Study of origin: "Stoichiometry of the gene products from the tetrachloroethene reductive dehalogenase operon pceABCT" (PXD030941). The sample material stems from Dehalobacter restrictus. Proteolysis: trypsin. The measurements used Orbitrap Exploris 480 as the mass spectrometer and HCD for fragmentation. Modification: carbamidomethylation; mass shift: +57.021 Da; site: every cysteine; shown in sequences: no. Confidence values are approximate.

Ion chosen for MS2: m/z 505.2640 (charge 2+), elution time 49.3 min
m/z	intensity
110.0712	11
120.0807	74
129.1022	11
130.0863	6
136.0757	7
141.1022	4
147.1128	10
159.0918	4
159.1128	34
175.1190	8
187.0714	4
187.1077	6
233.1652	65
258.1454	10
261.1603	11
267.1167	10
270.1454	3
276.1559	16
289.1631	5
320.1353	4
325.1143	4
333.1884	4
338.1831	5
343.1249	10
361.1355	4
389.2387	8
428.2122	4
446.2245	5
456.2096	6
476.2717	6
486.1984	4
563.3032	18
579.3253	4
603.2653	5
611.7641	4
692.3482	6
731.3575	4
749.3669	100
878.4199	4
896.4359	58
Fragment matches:
* 147.1128 = y1 +K
* 276.1559 = y2 +E
* 389.2387 = y3 +I
* 476.2717 = y4 +S
* 563.3032 = y5 +S
* 692.3482 = y6 +E
* 749.3669 = y7 +G
* 896.4359 = y8 +F
* 261.1603 = b2 +IF
* 129.1022 = y1-H2O
* 130.0863 = y1-NH3
* 258.1454 = y2-H2O
* 731.3575 = y7-H2O
* 878.4199 = y8-H2O
* 233.1652 = a2
* 187.0714 = int(GE)
* 361.1355 = int(GESS)
* 120.0807 = immonium F
Top candidate: IFGESSIEK (confidence 99%)
Modified residues: none
Calculated monoisotopic mass: 1008.5128 Da
Bonds covered: 8 of 8
Precursor neutral mass: 1008.513 Da
Order not fixed by the main ion series: none